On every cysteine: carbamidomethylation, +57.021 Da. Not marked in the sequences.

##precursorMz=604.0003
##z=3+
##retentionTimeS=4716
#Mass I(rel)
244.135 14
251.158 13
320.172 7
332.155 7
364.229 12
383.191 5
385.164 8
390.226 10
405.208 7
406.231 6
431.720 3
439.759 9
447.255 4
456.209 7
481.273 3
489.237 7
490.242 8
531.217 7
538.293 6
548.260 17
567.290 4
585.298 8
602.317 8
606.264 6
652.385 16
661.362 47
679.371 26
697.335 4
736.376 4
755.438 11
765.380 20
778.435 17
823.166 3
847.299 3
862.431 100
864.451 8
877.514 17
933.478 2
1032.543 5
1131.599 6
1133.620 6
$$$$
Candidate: HILDSIVVAPYLQGER - near certain
Mods: none
Chemical formula: C82H132N22O24
Monoisotopic mass: 1808.9785 Da
Mass error: +0.3 ppm
Cleavages seen: 8 of 15
Source protein: Ribosomal RNA small subunit methyltransferase G (rsmG, P0A6U7)
Residues: 53-68
Precursor neutral mass: 1808.979 Da
Residues whose order the peaks leave open: H1-L3, D4-I6, Q13-R16
Explained peaks:
mz,ion
489.237,y4
602.317,y5
765.380,y6
383.191,y6^2
862.431,y7
431.720,y7^2
933.478,y8
1032.543,y9
1131.599,y10
364.229,b3
679.371,b6
778.435,b7
877.514,b8
585.298,y5-17
661.362,b6-18
332.155,int. APY
405.208,int. YLQ

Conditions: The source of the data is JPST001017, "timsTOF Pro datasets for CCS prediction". Sample from Escherichia coli. Tryptic digest of E. coli proteins, SCX StageTip fractionation, LC-MS/MS on timsTOF Pro with trapped ion mobility. The sample: run type: fraction series; extract: tryptic digest, SCX StageTip fractionation; fraction: SCX fraction 1. Proteins were digested with trypsin. Which instrument? timsTOF Pro.